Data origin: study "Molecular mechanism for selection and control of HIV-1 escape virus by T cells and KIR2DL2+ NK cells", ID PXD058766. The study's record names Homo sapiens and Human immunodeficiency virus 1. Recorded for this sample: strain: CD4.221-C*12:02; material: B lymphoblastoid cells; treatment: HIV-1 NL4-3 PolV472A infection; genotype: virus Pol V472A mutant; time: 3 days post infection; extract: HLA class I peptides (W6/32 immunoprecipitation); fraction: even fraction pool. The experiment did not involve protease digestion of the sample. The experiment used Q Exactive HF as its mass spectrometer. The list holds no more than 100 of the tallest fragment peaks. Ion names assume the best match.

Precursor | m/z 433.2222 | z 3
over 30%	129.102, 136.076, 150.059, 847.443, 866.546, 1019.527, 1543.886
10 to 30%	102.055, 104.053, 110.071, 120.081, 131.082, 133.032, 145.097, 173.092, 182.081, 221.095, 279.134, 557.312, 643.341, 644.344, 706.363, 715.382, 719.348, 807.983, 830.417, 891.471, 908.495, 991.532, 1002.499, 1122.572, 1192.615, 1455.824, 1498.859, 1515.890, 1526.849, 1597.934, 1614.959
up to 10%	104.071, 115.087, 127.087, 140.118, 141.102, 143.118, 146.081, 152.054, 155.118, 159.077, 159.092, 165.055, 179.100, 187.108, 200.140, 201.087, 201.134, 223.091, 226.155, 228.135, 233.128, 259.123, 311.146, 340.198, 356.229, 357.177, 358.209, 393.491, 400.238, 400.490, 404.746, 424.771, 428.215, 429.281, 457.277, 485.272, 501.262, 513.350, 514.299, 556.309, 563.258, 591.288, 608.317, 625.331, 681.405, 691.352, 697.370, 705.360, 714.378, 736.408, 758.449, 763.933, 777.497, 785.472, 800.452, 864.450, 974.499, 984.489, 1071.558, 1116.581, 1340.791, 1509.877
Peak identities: 182.081 y1+ +Y; 279.134 y2+ +P; 173.092 b2+ +TA; 358.209 b4+ +KG; 457.277 b5+ +V; 891.471 b8+ +YRD; 1019.527 b9+ +Q; 1116.581 b10+ +P; 340.198 b4-H2O+; 1002.499 b9-NH3+; 501.262 b9-H2O++; 145.097 a2+; 429.281 a5+; 991.532 a9+; 136.076 imm(Y)
Candidate sequences:
  TAKGVYRDQPY, 99%
Elemental formula: C58H88N16O18
Calculated monoisotopic mass: 1296.6463 Da
Mass error: -1.1 ppm
Matched intensity: 20%
Cleavages seen: 6 of 10
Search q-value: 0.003
Protein match: KH domain-containing, RNA-binding, signal transduction-associated protein 3 (KHDRBS3, O75525)
Location: 333-343
Protein's organism: Homo sapiens
Residues whose order the peaks leave open: T1-A2, K3-G4, Y6-D8